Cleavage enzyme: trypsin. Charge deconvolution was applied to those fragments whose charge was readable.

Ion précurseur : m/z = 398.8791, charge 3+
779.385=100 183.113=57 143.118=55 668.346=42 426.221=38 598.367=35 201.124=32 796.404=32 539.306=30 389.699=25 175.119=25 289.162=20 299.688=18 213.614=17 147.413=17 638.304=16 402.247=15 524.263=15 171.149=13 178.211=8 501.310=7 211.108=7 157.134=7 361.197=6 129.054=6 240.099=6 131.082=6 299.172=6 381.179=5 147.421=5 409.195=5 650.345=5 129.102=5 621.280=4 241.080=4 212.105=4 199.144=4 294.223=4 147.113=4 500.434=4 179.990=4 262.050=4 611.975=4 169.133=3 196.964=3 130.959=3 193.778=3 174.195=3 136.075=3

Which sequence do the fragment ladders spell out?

A precursor at m/z 398.8791 with charge 3+ means a neutral mass of 1193.615 Da.

y series, reading in from the C-terminus, initial value water plus a proton (19.018):
y1 175.119: +156.101 = R
y2 289.162: +114.043 = N
y3 426.221: +137.059 = H
y4 539.306: +113.085 = L/I
y5 668.346: +129.040 = E
y6 796.404: +128.058 = Q
From the last y ion up to MH+: 398.22 = residues left unassigned

Result: (398.22 Da)QELHNR, incomplete where a mass is shown. L is written for L/I.

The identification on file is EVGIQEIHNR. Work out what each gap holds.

- EVGI: calculated 398.217, observed 398.22
The peptide's calculated mass is 1193.615 Da.

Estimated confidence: 99%
Fragment assignments: y1 = 175.119, y2 = 289.162, y3 = 426.221, y3^2 = 213.614, y4 = 539.306, y5 = 668.346, y6 = 796.404, y3-17 = 409.195, y6-17 = 779.385, y6-18^2 = 389.699, b2-18 = 211.108, a2 = 201.124, int. GIQ = 299.172